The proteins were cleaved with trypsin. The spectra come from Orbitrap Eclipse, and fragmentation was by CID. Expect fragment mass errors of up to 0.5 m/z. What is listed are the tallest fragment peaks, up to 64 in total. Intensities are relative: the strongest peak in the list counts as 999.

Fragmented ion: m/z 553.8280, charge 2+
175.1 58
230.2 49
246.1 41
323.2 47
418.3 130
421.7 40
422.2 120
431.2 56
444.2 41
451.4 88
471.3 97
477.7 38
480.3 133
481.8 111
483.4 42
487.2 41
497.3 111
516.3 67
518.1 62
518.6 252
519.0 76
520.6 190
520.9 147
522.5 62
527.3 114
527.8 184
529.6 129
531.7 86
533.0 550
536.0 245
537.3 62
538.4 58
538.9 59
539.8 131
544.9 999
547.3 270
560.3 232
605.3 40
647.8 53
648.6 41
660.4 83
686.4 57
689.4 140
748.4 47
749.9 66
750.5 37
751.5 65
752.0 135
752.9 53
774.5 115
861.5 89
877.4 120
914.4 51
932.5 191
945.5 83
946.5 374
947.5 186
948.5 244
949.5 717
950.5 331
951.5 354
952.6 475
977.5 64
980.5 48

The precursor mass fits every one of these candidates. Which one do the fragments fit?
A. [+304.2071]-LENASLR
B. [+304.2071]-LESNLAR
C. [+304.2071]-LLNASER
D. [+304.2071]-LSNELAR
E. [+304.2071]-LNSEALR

[+304.2071]-LESNLAR, option B. Matched b and y fragment ions: 6 for A, 9 for B, 5 for C, 7 for D and 5 for E.

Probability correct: 95%
Peak labels:
- y1, 175.1
- y2, 246.1
- b1, 418.3
- prec-H2O²⁺, 544.9
- b2, 547.3
- y5, 560.3
- y6, 689.4
- b4, 748.4
- b5, 861.5
- b6, 932.5